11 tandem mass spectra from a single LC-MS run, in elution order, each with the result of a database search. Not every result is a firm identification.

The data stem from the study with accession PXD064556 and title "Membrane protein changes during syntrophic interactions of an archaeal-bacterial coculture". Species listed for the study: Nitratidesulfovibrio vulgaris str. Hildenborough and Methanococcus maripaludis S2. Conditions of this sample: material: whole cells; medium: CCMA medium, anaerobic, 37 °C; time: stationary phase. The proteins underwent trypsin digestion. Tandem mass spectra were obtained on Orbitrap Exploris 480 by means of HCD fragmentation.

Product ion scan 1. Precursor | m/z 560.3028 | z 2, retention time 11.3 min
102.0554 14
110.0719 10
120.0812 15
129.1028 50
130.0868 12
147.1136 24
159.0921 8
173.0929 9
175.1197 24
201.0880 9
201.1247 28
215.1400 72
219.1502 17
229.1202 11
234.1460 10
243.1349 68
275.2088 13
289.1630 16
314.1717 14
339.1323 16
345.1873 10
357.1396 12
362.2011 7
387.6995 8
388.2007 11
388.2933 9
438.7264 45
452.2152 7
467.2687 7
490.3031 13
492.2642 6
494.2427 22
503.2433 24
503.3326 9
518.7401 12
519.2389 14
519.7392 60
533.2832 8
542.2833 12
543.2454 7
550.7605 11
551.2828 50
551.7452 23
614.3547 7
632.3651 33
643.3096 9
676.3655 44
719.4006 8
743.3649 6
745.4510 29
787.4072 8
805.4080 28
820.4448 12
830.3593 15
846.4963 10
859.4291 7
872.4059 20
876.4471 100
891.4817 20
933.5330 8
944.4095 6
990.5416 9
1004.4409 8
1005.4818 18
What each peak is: y1-18 = 129.1028, y5 = 632.3651, y6 = 745.4510, y1 = 147.1136, a1 = 102.0554, y2 = 275.2088, y1-17 = 130.0868, b4-18 = 357.1396, y7 = 846.4963, y3 = 388.2933, y8 = 933.5330, y5-18 = 614.3547, y8(2+) = 467.2687
Interpretation: EGSTLEDIKK (99%)

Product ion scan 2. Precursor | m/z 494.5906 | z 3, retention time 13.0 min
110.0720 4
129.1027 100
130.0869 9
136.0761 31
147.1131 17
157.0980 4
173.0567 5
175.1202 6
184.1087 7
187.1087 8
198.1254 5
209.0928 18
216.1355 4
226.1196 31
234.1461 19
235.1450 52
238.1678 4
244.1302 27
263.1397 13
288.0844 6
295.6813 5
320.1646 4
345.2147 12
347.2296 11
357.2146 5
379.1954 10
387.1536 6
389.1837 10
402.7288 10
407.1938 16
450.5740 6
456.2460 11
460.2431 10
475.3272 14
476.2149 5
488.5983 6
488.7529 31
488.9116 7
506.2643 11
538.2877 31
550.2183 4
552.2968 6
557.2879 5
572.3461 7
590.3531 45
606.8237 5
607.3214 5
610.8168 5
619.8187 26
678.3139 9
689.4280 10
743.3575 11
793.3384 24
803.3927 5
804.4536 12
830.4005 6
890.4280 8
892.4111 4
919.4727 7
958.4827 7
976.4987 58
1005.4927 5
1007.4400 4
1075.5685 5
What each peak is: y1-18 = 129.1027, a2 = 235.1450, y5 = 590.3531, imm. Y = 136.0761, y2-18 = 244.1302, y1 = 147.1131, b2 = 263.1397, y4-17 = 460.2431, y1-17 = 130.0869, y3-17(2+) = 187.1087, y5-18 = 572.3461, parent-17(3+) = 488.9116, internal GDD = 288.0844, internal VGDD = 387.1536, b11(2+) = 610.8168, internal DKI = 357.2146, b9 = 1005.4927, y5(2+) = 295.6813, b8 = 892.4111, b5 = 550.2183, b3 = 320.1646
Interpretation: YVGDDVDKISKDK (99%)

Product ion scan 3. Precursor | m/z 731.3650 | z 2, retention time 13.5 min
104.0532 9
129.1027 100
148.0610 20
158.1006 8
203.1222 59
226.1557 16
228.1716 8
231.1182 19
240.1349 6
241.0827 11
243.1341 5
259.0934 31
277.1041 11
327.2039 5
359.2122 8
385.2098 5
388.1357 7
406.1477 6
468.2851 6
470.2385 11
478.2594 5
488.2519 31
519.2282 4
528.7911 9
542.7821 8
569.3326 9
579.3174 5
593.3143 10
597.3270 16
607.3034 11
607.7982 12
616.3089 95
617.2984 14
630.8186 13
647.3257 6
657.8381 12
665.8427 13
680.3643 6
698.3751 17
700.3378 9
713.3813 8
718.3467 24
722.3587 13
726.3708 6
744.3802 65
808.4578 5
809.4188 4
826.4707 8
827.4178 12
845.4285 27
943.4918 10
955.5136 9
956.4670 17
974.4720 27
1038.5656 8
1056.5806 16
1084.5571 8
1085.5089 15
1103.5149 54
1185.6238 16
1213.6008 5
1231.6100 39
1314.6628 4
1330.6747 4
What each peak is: y10(2+) = 616.3089, y6 = 744.3802, a2 = 203.1222, y9 = 1103.5149, y10 = 1231.6100, y2-18 = 259.0934, b4 = 488.2519, y7 = 845.4285, y8 = 974.4720, b6 = 718.3467, y1 = 148.0610, b2 = 231.1182, y8-18 = 956.4670, b9 = 1056.5806, internal PK = 226.1557, internal PKIEE = 597.3270, b10 = 1185.6238, y9-18 = 1085.5089, b5 = 617.2984, y11(2+) = 665.8427, parent-18(2+) = 722.3587, b11(2+) = 657.8381, y10-17(2+) = 607.7982, y7-18 = 827.4178, y2 = 277.1041, y10-18(2+) = 607.3034, b10(2+) = 593.3143, b8 = 943.4918, imm. M = 104.0532, b6-18 = 700.3378, b9(2+) = 528.7911, internal VK = 228.1716, b9-18 = 1038.5656, b3 = 359.2122, y3-18 = 388.1357, y3 = 406.1477, internal PKIE = 468.2851, y5 = 647.3257, y6-18 = 726.3708, internal TPK = 327.2039, y10-18 = 1213.6008, internal IE = 243.1341, b11 = 1314.6628, y11 = 1330.6747, y4 = 519.2282
Interpretation: MVKEETPKIEEE (99%)

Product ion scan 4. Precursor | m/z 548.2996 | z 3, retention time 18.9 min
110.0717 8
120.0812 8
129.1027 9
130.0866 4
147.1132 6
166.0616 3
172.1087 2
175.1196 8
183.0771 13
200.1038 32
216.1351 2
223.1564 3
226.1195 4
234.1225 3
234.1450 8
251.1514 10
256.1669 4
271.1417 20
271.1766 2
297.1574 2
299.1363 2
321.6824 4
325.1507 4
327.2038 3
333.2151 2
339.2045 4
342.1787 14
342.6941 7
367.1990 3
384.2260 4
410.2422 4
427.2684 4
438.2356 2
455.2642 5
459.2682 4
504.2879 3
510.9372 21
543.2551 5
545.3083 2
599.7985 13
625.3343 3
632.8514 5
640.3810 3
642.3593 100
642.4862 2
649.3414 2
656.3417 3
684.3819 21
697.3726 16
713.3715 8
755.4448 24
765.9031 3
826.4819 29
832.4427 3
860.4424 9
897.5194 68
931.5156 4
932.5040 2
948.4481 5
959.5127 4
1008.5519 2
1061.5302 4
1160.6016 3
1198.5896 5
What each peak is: y7 = 684.3819, b15-18(2+) = 697.3726, b9 = 860.4424, y1 = 175.1196, b8 = 713.3715, imm. F = 120.0812, y7(2+) = 342.6941, a10 = 931.5156, y5 = 459.2682, b10 = 959.5127, a9 = 832.4427, y14-17(2+) = 649.3414
Interpretation: RTAQGAGAFVPQAVGGR (90%)

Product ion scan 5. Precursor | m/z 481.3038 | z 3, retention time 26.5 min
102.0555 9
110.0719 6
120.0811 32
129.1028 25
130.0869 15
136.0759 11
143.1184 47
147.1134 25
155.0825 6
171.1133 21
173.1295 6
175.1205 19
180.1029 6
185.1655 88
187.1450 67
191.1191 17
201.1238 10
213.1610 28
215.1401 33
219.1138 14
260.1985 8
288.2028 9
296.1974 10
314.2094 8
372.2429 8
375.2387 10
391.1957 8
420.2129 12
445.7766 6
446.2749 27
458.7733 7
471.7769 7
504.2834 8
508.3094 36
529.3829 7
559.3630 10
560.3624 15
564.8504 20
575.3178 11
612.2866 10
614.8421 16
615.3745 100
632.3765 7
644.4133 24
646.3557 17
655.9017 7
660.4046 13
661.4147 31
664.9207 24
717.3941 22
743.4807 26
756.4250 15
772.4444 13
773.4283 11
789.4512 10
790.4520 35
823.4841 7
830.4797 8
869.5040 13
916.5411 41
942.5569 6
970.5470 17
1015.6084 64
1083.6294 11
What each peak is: y11(2+) = 615.3745, a2 = 185.1655, y9 = 1015.6084, y8 = 916.5411, y9(2+) = 508.3094, imm. F = 120.0811, b2 = 213.1610, y1 = 147.1134, y1-18 = 129.1028, y10(2+) = 564.8504, y1-17 = 130.0869, b3-18 = 296.1974, b3 = 314.2094, y2 = 260.1985, y8(2+) = 458.7733, y12-18(2+) = 655.9017, y5 = 632.3765, b9-17(2+) = 445.7766
Interpretation: IVTIVGARPQFIK (99%)
Probable co-eluting peptide: GLETLASIR, charge 2, m/z 480.28; its peaks: b2 = 171.1133, y1 = 175.1205, y2 = 288.2028, y3 = 375.2387, y4 = 446.2749, y6 = 660.4046, y7 = 789.4512

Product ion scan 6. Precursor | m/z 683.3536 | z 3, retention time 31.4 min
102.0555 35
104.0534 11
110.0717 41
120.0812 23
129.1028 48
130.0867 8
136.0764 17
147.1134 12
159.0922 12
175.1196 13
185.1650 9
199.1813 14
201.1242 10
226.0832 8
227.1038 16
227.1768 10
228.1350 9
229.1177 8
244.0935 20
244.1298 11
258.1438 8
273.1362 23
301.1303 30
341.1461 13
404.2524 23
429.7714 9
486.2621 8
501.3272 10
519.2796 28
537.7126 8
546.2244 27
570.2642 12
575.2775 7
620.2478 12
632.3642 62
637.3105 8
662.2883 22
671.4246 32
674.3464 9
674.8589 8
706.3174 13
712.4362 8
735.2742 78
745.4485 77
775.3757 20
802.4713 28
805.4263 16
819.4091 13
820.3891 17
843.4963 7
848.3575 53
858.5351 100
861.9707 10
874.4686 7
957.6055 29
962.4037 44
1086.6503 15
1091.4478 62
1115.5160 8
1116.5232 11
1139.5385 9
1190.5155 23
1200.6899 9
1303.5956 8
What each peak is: y7 = 858.5351, b6 = 735.2742, y6 = 745.4485, b9 = 1091.4478, y5 = 632.3642, b7 = 848.3575, y1-18 = 129.1028, b8 = 962.4037, imm. H = 110.0717, imm. E = 102.0555, b2 = 301.1303, y8 = 957.6055, y4 = 519.2796, b9(2+) = 546.2244, y3 = 404.2524, b10 = 1190.5155, imm. F = 120.0812, a2 = 273.1362, internal NE = 244.0935, imm. Y = 136.0764, y9 = 1086.6503, internal LI-28 = 199.1813, b5 = 620.2478, y1 = 147.1134, internal DK = 244.1298, internal DL-28 = 201.1242, internal LI = 227.1768, y10 = 1200.6899, internal LN = 228.1350, y7(2+) = 429.7714, internal NE-18 = 226.0832, b9-17(2+) = 537.7126, y2-18 = 258.1438, internal DL = 229.1177, y1-17 = 130.0867, b11 = 1303.5956, y15(2+) = 874.4686
Interpretation: HYFGDDLNEVLIIDKEK (99%)
Probable co-eluting peptide: RFDNEIPENILMDANQK, charge 3, m/z 683.00; its peaks: y5 = 575.2775, b5 = 662.2883, y6 = 706.3174, b6 = 775.3757, y7 = 819.4091, b9 = 1115.5160

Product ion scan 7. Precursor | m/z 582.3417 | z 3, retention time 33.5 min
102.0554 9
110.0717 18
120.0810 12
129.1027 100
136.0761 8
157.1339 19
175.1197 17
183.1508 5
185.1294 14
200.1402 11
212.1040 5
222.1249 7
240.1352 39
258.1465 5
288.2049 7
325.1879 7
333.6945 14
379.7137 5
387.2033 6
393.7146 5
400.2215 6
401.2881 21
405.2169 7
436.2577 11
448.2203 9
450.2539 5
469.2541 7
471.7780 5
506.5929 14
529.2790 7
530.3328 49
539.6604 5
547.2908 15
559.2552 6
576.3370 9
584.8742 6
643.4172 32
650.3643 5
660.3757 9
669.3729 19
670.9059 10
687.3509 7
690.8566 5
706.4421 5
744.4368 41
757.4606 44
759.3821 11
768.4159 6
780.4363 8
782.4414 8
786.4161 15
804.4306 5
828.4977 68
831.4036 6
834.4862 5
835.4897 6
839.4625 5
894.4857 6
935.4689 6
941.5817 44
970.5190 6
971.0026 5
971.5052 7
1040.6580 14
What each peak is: y7 = 828.4977, y4 = 530.3328, y8 = 941.5817, y6 = 757.4606, y13(2+) = 744.4368, b2-18 = 240.1352, y5 = 643.4172, y3 = 401.2881, internal IA-28 = 157.1339, y1 = 175.1197, b7-18 = 786.4161, y9 = 1040.6580, internal IA = 185.1294, imm. F = 120.0810, y12(2+) = 670.9059, internal KFGD = 448.2203, a1 = 102.0554, parent-18(3+) = 576.3370, y2 = 288.2049, b6-18 = 687.3509, b3 = 405.2169, internal GDKV = 400.2215, b3-18 = 387.2033, y10(2+) = 584.8742, b5-18 = 559.2552, b7 = 804.4306, b7-18(2+) = 393.7146, b8-18(2+) = 450.2539, b2 = 258.1465
Interpretation: EKFGDKVIANLELLR (99%)

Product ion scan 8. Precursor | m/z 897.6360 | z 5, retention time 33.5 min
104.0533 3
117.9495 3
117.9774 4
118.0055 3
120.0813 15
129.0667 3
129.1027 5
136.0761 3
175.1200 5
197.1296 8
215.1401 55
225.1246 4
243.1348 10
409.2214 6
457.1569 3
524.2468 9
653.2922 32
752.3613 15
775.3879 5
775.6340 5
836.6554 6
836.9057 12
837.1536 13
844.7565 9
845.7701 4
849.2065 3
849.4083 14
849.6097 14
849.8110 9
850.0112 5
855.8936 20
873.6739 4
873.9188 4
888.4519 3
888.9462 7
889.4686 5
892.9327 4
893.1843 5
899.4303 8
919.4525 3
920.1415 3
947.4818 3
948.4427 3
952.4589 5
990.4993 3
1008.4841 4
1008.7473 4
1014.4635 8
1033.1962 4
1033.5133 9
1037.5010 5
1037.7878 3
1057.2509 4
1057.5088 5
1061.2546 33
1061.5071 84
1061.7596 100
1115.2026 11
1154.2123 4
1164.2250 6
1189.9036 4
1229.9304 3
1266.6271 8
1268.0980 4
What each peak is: a2 = 215.1401, y5 = 653.2922, y14(2+) = 855.8936, imm. F = 120.0813, y6 = 752.3613, y36(5+)+i = 849.4083, y36(5+)+2i = 849.6097, b2 = 243.1348, y36(5+)+3i = 849.8110, y4 = 524.2468, y7 = 899.4303, y8 = 1014.4635, y3 = 409.2214, y1 = 175.1200, b9-17 = 1008.4841, b2-18 = 225.1246, y36(5+) = 849.2065, internal PDED = 457.1569, imm. M = 104.0533, imm. Y = 136.0761
Interpretation: EIPDEDVVKIMGHRQPGEDYKTVHPPLEEMDFVEDYAR (60%); alternatively something unlisted (40%)

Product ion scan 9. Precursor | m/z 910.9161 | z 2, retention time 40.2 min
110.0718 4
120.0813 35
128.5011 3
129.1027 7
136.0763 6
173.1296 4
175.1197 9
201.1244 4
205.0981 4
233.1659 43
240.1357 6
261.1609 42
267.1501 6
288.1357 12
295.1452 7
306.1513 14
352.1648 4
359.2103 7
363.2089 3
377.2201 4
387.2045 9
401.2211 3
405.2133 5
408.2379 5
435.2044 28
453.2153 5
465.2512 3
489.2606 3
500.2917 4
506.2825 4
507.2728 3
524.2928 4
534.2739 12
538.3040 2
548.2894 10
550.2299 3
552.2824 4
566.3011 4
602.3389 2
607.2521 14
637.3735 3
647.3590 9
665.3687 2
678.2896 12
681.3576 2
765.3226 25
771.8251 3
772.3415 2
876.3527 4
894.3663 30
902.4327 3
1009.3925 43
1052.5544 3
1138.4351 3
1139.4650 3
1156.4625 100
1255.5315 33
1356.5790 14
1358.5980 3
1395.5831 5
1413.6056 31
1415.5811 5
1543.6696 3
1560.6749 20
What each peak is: y10 = 1156.4625, a2 = 233.1659, y9 = 1009.3925, b2 = 261.1609, imm. F = 120.0813, y11 = 1255.5315, y13 = 1413.6056, y8 = 894.3663, y3 = 435.2044, y7 = 765.3226, y14 = 1560.6749, y12 = 1356.5790, y5 = 607.2521, y6 = 678.2896, b5-18 = 548.2894, b6-18 = 647.3590, y1 = 175.1197, internal FF = 295.1452, internal FF-28 = 267.1501, internal FFGT = 453.2153, internal FGTV = 405.2133, y13-18 = 1395.5831, internal FFG = 352.1648, internal TV = 201.1244, internal TV-28 = 173.1296, y8-18 = 876.3527, internal FG = 205.0981, b5 = 566.3011, b4 = 465.2512, y4 = 550.2299, a6 = 637.3735, a5 = 538.3040, b6 = 665.3687
Interpretation: IFFGTVFDESAGDEMR (99%)

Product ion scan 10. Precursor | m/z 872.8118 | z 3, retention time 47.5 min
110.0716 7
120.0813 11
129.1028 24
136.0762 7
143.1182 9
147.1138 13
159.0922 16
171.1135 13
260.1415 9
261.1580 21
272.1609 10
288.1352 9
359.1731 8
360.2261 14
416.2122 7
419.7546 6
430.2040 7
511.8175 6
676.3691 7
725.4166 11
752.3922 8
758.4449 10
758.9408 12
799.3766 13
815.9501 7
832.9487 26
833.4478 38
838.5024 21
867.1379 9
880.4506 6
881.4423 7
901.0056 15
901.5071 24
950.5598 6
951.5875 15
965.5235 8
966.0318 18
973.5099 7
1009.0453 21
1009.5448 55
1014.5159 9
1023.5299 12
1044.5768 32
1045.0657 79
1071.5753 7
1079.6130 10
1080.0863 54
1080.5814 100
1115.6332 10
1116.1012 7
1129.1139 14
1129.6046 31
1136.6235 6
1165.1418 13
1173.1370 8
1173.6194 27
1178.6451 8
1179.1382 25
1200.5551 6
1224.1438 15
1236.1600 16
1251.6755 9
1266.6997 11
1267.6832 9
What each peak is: y21(2+)+i = 1080.5814, y21(2+) = 1080.0863, y20(2+) = 1044.5768, y17(2+)+i = 901.5071, y19(2+) = 1009.0453, y18(2+)+i = 966.0318, imm. W = 159.0922, y17(2+) = 901.0056, b2 = 171.1135, y14(2+)+i = 758.9408, imm. F = 120.0813, y14(2+) = 758.4449, b3 = 272.1609, parent-17(3+) = 867.1379, a2 = 143.1182, internal ATW = 359.1731, y18(2+) = 965.5235, y22(2+) = 1173.1370, y15(2+) = 815.9501, y21-17(2+) = 1071.5753, y8 = 880.4506
Interpretation: VATWAASEGIDVLGRLPFSLEAASR (90%)

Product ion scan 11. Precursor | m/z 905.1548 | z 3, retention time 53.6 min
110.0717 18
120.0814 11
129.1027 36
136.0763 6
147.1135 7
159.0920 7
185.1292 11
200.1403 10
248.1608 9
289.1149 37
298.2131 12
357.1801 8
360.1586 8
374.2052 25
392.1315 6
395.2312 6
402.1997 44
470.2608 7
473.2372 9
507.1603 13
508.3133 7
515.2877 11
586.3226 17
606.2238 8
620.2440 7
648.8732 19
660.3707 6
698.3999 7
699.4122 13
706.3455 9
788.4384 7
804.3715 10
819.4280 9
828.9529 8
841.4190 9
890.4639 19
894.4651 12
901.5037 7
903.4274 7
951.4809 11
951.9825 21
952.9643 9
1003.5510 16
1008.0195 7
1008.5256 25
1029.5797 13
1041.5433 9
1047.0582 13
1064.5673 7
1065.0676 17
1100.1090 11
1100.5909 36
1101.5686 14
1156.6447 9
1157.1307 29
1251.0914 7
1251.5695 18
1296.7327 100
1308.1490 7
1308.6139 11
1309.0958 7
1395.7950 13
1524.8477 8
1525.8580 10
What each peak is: y11 = 1296.7327, b4 = 402.1997, b3 = 289.1149, y1-18 = 129.1027, a4 = 374.2052, y16(2+)+i = 951.9825, y11(2+) = 648.8732, b6 = 586.3226, y18(2+)+i = 1065.0676, b7 = 699.4122, internal DMME = 507.1603, y8 = 1029.5797, y12 = 1395.7950, internal IIA = 298.2131, y16(2+) = 951.4809, b5 = 515.2877, y13+i = 1525.8580, y14-18(2+) = 819.4280, b10-17 = 1041.5433, internal IDM = 360.1586, y13 = 1524.8477, y6 = 788.4384, y12(2+) = 698.3999, y18(2+) = 1064.5673, y1 = 147.1135, y7 = 901.5037, y17(2+) = 1008.0195, y5 = 660.3707, internal MME = 392.1315
Interpretation: SSNIIALIDMMEVPAVQLQEIRDK (99%)